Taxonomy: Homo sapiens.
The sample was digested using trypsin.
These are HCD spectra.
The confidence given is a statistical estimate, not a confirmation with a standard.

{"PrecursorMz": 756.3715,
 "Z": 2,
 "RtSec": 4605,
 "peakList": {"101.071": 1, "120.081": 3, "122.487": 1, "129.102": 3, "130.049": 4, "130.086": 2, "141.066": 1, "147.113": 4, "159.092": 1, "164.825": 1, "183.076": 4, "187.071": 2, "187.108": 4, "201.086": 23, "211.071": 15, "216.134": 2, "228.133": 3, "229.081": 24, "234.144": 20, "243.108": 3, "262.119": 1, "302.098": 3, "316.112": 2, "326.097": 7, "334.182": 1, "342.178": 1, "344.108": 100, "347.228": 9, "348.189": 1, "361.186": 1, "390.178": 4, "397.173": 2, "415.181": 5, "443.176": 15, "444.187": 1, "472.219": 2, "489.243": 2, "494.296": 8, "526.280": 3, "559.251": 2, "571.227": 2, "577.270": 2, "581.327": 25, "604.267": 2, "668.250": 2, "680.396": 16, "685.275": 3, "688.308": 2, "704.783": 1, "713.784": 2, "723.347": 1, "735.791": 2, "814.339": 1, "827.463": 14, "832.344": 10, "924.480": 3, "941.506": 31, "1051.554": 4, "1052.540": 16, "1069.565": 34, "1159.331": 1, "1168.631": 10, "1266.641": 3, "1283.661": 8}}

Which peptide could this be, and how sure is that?
[Acetyl]-DADVQNFVSFISK
Confidence: firm, 99%
Could also be: n/a

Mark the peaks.
147.11 -> y1, 234.14 -> y2, 347.23 -> y3, 494.30 -> y4, 581.33 -> y5, 680.40 -> y6, 827.46 -> y7, 941.51 -> y8, 1069.57 -> y9, 1168.63 -> y10, 1283.66 -> y11, 229.08 -> b2, 344.11 -> b3, 443.18 -> b4, 685.28 -> b6, 832.34 -> b7, 129.10 -> y1-H2O, 130.09 -> y1-NH3, 216.13 -> y2-H2O, 924.48 -> y8-NH3, 1051.55 -> y9-H2O, 1052.54 -> y9-NH3, 526.28 -> y9-H2O^2+, 1266.64 -> y11-NH3, 211.07 -> b2-H2O, 326.10 -> b3-H2O, 668.25 -> b6-NH3, 814.34 -> b7-H2O, 130.05 -> a1, 201.09 -> a2, 316.11 -> a3, 415.18 -> a4, 187.07 -> AD internal, 187.11 -> VS internal, 228.13 -> VQ internal, 243.11 -> QN internal, 262.12 -> NF internal, 342.18 -> VQN internal, 348.19 -> SFI internal, 361.19 -> NFV internal, 390.18 -> QNF internal, 489.24 -> VQNF internal, 101.07 -> imm(Q), 120.08 -> imm(F)

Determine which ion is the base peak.
The peak at m/z 344.108 is assigned to b3, which represents the first 3 residues (DAD), charge 1+.

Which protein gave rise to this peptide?
Enoyl-CoA delta isomerase 1, mitochondrial (ECI1, P42126), residues 271 to 283.

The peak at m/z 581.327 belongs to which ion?
m/z 581.327 is identified as y5, representing the last 5 residues (SFISK), charge 1+.

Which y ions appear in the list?
y1, y2, y3, y4, y5, y6, y7, y8, y9, y10 and y11.